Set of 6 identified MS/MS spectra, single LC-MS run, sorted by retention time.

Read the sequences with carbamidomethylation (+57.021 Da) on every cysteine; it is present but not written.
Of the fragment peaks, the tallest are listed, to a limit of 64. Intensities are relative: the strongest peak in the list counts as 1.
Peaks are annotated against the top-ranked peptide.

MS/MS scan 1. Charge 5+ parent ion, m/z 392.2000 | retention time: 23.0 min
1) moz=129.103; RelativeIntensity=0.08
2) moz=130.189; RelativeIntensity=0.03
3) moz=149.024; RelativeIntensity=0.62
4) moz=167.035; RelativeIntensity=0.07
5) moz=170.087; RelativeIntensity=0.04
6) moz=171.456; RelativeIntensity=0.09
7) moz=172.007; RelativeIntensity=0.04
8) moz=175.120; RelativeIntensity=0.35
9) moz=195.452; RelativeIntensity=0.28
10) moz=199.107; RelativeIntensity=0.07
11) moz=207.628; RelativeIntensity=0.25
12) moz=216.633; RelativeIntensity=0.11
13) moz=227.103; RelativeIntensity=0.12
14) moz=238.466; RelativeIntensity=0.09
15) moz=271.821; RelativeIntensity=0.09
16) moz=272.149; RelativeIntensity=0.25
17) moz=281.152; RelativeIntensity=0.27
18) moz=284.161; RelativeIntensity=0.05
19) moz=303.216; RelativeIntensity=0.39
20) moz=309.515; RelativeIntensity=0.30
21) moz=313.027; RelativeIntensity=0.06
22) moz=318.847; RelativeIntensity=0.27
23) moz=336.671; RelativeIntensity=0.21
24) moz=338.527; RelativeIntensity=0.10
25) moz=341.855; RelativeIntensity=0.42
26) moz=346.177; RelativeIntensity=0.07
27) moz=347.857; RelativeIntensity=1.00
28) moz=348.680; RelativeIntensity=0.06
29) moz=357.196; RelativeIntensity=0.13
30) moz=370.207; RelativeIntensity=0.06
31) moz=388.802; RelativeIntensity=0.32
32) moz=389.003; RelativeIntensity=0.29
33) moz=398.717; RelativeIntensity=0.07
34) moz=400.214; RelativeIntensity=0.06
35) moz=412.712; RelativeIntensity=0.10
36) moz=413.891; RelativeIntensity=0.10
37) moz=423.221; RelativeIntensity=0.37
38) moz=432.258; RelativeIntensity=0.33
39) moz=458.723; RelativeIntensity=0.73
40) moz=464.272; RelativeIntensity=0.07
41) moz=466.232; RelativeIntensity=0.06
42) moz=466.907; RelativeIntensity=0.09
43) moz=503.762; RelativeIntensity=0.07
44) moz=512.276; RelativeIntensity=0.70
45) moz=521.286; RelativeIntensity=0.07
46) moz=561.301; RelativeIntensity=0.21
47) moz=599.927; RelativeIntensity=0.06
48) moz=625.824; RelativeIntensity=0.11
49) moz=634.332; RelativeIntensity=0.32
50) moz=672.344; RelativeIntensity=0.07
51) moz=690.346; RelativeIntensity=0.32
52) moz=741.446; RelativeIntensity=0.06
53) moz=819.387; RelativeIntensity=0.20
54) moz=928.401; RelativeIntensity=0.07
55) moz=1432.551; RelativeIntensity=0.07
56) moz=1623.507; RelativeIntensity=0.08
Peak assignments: 175.120 = y1, 303.216 = y2, 432.258 = y3, 216.633 = y3^2+, 561.301 = y4, 281.152 = y4^2+, 690.346 = y5, 819.387 = y6, 458.723 = y7^2+, 195.452 = b4^3+, 357.196 = b5^2+, 238.466 = b5^3+, 318.847 = b7^3+, 521.286 = b8^2+, 347.857 = b8^3+, 634.332 = b10^2+, 423.221 = b10^3+, 466.232 = b11^3+, 207.628 = y3-H2O^2+, 272.149 = y4-H2O^2+, 336.671 = y5-H2O^2+, 284.161 = b4-NH3^2+, 348.680 = b5-NH3^2+, 412.712 = b6-NH3^2+, 512.276 = b8-H2O^2+, 625.824 = b10-NH3^2+, 388.802 = p-NH3^5+, 199.107 = PE-CO internal, 227.103 = PE internal, 389.003 = p-NH3^5+ M+1
Candidate peptides:
1) RRRDEQLSPEEEEKR (90%)
Mods: none
Formula: C78H133N29O30
Bonds covered: 10 of 14
Protein match: Fos-related antigen 2 (FOSL2, P15408)
Position in protein: 113-127
Species: Homo sapiens
Observed mass: 1955.964 Da
Residues whose order the peaks leave open: R1-D4, Q6-L7

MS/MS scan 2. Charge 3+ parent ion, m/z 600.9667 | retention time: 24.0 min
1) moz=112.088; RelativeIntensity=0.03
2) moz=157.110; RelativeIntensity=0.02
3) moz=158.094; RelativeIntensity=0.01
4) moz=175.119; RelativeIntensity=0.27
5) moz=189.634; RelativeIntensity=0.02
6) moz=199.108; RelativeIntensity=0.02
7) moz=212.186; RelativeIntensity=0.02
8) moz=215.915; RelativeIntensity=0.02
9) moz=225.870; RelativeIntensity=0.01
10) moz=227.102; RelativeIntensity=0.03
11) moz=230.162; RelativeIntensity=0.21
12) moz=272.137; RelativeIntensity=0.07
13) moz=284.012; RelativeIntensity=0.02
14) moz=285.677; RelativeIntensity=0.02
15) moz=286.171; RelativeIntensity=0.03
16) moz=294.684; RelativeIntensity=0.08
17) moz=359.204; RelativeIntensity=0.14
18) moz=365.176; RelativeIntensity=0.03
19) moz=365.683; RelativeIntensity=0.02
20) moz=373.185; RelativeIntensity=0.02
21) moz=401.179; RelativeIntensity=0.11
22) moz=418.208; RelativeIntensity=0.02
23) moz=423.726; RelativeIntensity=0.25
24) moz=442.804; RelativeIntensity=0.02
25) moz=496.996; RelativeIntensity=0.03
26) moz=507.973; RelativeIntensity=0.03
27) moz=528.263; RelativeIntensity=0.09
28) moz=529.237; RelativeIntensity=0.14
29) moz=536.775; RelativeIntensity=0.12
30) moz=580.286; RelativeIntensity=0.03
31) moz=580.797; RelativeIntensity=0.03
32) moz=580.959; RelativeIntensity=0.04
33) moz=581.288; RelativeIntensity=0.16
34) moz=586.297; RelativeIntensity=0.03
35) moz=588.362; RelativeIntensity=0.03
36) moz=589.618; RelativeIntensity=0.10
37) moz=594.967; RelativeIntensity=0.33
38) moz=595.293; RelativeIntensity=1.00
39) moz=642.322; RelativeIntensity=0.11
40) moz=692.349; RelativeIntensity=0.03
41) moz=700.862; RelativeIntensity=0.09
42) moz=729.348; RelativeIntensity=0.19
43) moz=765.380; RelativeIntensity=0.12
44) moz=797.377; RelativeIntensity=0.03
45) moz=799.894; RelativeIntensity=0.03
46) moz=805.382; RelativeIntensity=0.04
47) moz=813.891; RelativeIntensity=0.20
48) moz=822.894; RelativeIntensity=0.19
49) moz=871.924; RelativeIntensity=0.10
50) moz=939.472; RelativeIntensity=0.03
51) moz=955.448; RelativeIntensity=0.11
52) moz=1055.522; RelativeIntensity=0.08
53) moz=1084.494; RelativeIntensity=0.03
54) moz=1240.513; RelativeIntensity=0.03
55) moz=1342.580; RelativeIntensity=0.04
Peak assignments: 175.119 = y1, 230.162 = y3^2+, 588.362 = y4, 294.684 = y4^2+, 359.204 = y5^2+, 423.726 = y6^2+, 536.775 = y8^2+, 580.286 = y9^2+, 700.862 = y11^2+, 765.380 = y12^2+, 822.894 = y13^2+, 272.137 = b2, 401.179 = b3, 529.237 = b4, 642.322 = b5, 729.348 = b6, 365.176 = b6^2+, 955.448 = b8, 1084.494 = b9, 1342.580 = b11, 813.891 = b13^2+, 157.110 = y1-H2O, 158.094 = y1-NH3, 285.677 = y4-H2O^2+, 286.171 = y4-NH3^2+, 1055.522 = y8-NH3, 528.263 = y8-NH3^2+, 692.349 = y11-NH3^2+, 805.382 = b13-NH3^2+, 373.185 = a3, 594.967 = p-H2O^3+, 595.293 = p-NH3^3+, 199.108 = PE-CO internal, 227.102 = PE internal, 112.088 = imm. R-NH3
Candidate peptides:
1) RDEQLSPEEEEKRR (99%)
Mods: none
Formula: C72H121N25O29
Bonds covered: 11 of 13
Protein match: Fos-related antigen 2 (FOSL2, P15408)
Position in protein: 115-128
Species: Homo sapiens
Observed mass: 1799.878 Da
Residues whose order the peaks leave open: P7-E8, K12-R13

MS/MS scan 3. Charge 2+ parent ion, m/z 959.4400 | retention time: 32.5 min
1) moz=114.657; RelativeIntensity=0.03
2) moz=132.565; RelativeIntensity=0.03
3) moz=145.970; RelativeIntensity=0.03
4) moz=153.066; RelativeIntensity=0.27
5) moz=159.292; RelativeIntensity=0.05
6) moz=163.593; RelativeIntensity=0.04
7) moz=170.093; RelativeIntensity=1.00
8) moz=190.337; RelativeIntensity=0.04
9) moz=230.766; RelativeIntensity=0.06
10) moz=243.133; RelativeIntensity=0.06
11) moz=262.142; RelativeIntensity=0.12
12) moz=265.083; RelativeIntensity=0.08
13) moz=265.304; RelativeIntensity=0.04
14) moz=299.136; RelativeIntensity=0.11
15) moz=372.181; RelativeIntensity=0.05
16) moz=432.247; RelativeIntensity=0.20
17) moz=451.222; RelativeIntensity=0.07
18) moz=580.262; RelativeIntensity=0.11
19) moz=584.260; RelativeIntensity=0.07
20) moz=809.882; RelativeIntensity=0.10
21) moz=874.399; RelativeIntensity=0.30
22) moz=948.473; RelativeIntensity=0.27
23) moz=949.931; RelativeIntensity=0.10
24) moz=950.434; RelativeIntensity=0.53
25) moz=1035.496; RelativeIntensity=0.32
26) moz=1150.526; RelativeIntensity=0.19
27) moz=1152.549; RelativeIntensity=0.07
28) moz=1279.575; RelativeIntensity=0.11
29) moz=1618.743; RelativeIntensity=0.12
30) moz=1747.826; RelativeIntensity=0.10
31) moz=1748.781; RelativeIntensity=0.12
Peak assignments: 262.142 = y2, 432.247 = y4, 948.473 = y10, 1035.496 = y11, 1150.526 = y12, 1279.575 = y13, 1618.743 = y16, 809.882 = y16^2+, 874.399 = y17^2+, 950.434 = p-H2O^2+, 243.133 = LE internal, 584.260 = PLEED internal
Candidate peptides:
1) [Acetyl]-QEPLEEDSPSSSSAGLDK (90%)
Mods: acetylation on the N-terminus
Formula: C78H124N20O36
Bonds covered: 8 of 17
Protein match: Fos-related antigen 2 (FOSL2, P15408)
Position in protein: 223-240
Species: Homo sapiens
Observed mass: 1916.865 Da
Residues whose order the peaks leave open: P3-E5, P9-A14, G15-L16, D17-K18

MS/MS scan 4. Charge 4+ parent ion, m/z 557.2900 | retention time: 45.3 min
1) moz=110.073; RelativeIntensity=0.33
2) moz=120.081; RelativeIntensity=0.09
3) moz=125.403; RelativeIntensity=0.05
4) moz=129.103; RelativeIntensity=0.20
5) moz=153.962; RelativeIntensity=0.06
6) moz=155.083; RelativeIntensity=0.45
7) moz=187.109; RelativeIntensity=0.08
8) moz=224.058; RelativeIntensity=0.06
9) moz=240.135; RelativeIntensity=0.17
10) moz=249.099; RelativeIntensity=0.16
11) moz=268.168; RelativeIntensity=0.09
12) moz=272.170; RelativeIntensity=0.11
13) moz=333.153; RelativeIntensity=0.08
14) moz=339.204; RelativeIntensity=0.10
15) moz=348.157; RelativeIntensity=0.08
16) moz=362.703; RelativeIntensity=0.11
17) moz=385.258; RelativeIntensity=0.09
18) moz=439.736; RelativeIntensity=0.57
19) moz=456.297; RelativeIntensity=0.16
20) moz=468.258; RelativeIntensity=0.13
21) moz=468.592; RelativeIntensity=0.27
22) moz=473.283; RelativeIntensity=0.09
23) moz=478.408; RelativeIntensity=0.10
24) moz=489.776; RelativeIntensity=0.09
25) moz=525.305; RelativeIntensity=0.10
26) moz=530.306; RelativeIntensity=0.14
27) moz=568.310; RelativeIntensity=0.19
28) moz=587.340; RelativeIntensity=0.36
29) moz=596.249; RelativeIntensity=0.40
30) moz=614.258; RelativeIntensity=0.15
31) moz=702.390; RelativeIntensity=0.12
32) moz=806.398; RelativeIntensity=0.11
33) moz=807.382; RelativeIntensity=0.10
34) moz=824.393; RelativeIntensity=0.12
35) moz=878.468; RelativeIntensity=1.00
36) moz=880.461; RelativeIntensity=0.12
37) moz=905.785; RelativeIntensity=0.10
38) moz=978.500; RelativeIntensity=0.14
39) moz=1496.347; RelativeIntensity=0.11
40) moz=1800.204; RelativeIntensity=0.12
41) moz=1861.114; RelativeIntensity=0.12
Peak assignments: 272.170 = y2, 385.258 = y3, 456.297 = y4, 587.340 = y5, 362.703 = y6^2+, 878.468 = y8, 439.736 = y8^2+, 568.310 = y11^2+, 468.258 = y14^3+, 614.258 = b5, 824.393 = b7, 249.099 = b2-H2O, 596.249 = b5-H2O, 806.398 = b7-H2O, 155.083 = PG internal, 187.109 = SV internal, 268.168 = LPG internal, 339.204 = PGLA internal, 348.157 = PYS internal, 525.305 = PGLASV internal, 110.073 = imm. H
Candidate peptides:
1) [Acetyl]-SHPYSPLPGLASVPGHMALPR (90%)
Mods: acetylation on the N-terminus
Formula: C101H156N28O27S
Bonds covered: 9 of 20
Protein match: Fos-related antigen 2 (FOSL2, P15408)
Position in protein: 79-99
Species: Homo sapiens
Observed mass: 2225.131 Da
Residues whose order the peaks leave open: S1-S5, P6-L7, P8-L10, A11-V13, P14-G15, P20-R21

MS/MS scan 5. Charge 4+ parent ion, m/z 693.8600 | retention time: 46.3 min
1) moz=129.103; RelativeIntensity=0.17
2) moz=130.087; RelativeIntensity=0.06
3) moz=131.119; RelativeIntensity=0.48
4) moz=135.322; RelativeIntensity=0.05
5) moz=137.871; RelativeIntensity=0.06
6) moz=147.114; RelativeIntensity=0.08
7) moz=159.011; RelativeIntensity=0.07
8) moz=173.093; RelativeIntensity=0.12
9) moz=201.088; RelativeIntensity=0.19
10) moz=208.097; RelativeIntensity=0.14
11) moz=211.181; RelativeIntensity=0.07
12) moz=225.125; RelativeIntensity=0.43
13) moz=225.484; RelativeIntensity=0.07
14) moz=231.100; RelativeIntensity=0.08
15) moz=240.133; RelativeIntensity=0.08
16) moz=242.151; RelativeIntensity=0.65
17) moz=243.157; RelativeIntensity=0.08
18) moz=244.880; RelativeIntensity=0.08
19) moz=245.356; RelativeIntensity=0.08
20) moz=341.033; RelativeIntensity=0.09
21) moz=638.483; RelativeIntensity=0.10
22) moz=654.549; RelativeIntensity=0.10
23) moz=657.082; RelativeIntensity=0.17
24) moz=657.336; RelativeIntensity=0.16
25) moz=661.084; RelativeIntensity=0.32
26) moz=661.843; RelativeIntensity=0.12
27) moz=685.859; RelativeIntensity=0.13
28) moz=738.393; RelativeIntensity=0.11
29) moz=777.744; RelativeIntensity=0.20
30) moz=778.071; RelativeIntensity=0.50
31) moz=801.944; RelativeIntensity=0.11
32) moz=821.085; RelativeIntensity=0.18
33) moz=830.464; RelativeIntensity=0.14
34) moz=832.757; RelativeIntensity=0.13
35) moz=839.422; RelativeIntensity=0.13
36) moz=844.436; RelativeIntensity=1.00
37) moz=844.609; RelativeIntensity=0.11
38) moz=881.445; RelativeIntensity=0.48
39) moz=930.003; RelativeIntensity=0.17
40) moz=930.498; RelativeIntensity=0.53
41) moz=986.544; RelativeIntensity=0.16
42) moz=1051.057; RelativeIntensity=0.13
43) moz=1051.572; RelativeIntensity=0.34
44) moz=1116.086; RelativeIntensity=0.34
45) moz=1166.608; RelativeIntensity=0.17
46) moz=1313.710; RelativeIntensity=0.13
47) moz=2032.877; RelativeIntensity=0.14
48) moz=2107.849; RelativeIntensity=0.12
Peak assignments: 147.114 = y1, 830.464 = y7, 930.003 = y16^2+, 986.544 = y17^2+, 1051.057 = y18^2+, 777.744 = y20^3+, 844.436 = y22^3+, 242.151 = b2, 129.103 = y1-H2O, 130.087 = y1-NH3, 225.125 = b2-NH3
Candidate peptides:
1) LQAETEELEEEKSGLQKEIAELQK (90%)
Mods: none
Formula: C118H198N30O46
Bonds covered: 7 of 23
Protein match: Fos-related antigen 2 (FOSL2, P15408)
Position in protein: 152-175
Species: Homo sapiens
Observed mass: 2771.411 Da
Residues whose order the peaks leave open: L1-Q2, A3-E4, T5-E6, E9-K17, E18-Q23

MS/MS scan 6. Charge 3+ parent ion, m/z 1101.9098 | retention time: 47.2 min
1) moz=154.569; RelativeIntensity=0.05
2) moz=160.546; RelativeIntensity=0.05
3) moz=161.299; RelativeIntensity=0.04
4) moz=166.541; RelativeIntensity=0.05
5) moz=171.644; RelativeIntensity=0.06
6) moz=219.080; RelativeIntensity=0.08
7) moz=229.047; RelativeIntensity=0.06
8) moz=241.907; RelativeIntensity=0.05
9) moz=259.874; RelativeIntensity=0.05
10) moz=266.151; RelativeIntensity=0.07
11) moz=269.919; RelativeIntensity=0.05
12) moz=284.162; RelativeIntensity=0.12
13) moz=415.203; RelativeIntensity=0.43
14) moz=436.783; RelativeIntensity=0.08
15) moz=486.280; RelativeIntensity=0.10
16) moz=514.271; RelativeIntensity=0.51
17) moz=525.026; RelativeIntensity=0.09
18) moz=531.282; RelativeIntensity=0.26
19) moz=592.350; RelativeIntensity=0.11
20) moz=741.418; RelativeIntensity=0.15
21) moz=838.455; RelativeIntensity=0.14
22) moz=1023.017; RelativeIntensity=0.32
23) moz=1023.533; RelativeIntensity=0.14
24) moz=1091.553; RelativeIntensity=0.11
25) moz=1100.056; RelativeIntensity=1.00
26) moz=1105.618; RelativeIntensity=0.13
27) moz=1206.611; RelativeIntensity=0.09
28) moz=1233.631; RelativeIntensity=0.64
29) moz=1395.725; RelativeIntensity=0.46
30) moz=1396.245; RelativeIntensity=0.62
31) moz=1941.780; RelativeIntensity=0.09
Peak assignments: 531.282 = y5, 741.418 = y7, 1206.611 = y12, 1023.017 = y21^2+, 1100.056 = y23^2+, 1233.631 = y26^2+, 1395.725 = y29^2+, 284.162 = b3, 415.203 = b4, 514.271 = b5, 838.455 = b8, 1105.618 = b11, 1091.553 = y23-NH3^2+, 266.151 = b3-H2O, 486.280 = a5, 219.080 = SM internal, 592.350 = PNIPGI internal
Candidate peptides:
1) PVSMVPNIPGIPGPPVNSSGSISPSGHPIPSEAK (90%)
Mods: none
Formula: C146H235N39O46S
Bonds covered: 9 of 33
Protein match: Cyclic AMP-dependent transcription factor ATF-7 (ATF7, P17544)
Position in protein: 224-257
Species: Homo sapiens
Observed mass: 3302.708 Da
Residues whose order the peaks leave open: P1-S3, P6-I8, P9-I11, P12-G13, P14-I22, S23-H27, P28-I29, P30-K34

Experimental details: Derived from Homo sapiens. Proteolysis: trypsin. MS2 fragmentation method: HCD.